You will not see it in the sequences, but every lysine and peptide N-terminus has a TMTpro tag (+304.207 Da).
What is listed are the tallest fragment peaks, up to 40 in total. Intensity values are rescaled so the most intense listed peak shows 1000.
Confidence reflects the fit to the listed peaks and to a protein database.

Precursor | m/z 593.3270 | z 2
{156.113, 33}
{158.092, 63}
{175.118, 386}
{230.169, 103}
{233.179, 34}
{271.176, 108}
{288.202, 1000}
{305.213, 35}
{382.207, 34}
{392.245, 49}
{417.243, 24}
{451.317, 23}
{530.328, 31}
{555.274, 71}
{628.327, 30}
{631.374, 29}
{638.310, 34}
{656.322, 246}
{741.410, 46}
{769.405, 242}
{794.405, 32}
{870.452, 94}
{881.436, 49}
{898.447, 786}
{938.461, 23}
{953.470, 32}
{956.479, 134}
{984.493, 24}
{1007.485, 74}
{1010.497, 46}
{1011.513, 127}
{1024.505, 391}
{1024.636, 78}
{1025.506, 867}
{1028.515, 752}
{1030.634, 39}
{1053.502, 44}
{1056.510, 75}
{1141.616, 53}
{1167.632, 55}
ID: SM(diox)TLEIR, very likely, 90%
Modified residues: dioxidation on M2 | Elemental formula: C43[13C]7H89N11[15N]2O17S | Intensity explained: 52% | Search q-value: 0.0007 | From protein: Succinate dehydrogenase [ubiquinone] flavoprotein subunit, mitochondrial (Sdha, Q8K2B3) | Location: 346-352 | Taxon: Mus musculus | Precursor neutral mass: 1184.639 Da
Fragment matches: y1-NH3 = 158.092; y1 = 175.118; y2-NH3 = 271.176; y2 = 288.202; intact tag = 305.213; b1 = 392.245; y3 = 417.243; y4 = 530.328; b2 = 555.274; a3 = 628.327; y5 = 631.374; b3-H2O = 638.310; b3 = 656.322; a4 = 741.410; b4 = 769.405; y6 = 794.405; a5 = 870.452; b5 = 898.447

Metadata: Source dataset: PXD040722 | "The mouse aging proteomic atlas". The biological source of the sample is Mus musculus. Recorded for this sample: strain: C57BL/6J; genotype: wild type; mixed in run: ages 6, 15, 24 and 30 months. Proteins were cut into peptides with trypsin. Spectra were acquired on Orbitrap Fusion Lumos.